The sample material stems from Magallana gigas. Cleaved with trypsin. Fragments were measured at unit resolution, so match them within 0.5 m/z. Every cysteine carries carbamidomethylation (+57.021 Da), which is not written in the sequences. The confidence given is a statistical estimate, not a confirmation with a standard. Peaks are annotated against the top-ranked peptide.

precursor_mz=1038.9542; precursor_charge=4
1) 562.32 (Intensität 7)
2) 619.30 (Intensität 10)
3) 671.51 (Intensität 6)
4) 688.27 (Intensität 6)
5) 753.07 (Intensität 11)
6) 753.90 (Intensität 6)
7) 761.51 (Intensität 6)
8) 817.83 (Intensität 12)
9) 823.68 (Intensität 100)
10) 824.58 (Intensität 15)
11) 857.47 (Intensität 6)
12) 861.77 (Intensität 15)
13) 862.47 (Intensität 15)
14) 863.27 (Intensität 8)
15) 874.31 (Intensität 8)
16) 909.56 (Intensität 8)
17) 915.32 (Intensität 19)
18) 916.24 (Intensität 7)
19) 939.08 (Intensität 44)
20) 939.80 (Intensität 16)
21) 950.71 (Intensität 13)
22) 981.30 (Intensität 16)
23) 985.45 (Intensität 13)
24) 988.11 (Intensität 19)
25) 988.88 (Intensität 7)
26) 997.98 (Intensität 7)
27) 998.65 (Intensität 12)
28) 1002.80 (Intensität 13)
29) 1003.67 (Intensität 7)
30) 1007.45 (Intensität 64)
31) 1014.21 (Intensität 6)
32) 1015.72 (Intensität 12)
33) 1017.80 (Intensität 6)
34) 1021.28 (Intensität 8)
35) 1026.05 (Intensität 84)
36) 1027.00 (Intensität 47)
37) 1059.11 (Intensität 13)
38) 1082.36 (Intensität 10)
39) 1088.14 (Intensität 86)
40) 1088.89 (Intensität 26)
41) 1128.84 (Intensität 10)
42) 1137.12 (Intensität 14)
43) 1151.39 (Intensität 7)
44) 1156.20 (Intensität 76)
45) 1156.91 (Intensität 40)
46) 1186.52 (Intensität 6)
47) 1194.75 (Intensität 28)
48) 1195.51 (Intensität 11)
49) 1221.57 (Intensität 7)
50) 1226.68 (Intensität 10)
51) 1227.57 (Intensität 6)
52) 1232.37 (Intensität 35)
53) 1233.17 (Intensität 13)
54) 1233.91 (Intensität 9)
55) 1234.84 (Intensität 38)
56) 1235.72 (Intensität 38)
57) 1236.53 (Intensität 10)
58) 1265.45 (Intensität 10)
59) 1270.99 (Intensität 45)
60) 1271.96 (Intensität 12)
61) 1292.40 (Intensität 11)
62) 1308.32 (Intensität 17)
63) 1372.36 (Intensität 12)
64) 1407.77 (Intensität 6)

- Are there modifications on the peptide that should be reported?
  No reportable modification.

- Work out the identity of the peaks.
  1128.84,y19++
753.07,y19+++
1186.52,y20++
1234.84,y21++
823.68,y21+++
1292.40,y22++
1372.36,y23++
915.32,y23+++
1407.77,y24++
939.08,y24+++
988.11,y25+++
1026.05,y26+++
1059.11,y27+++
1088.14,y28+++
1137.12,y29+++
1156.20,y30+++
1232.37,y32+++
1270.99,y33+++
688.27,b7+
874.31,b9-H2O+

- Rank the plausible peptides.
  GASQDNDGFSVNFACDPDNENCAFHFNPRPNEGVVVR
Posterior probability: 99%
Competing matches: nothing close

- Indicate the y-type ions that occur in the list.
  y19, y20, y21, y22, y23, y24, y25, y26, y27, y28, y29, y30, y32 and y33.

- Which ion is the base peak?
  m/z 823.68 corresponds to y21+++, i.e. the last 21 residues (PDNENCAFHFNPRPNEGVVVR), charge 3+.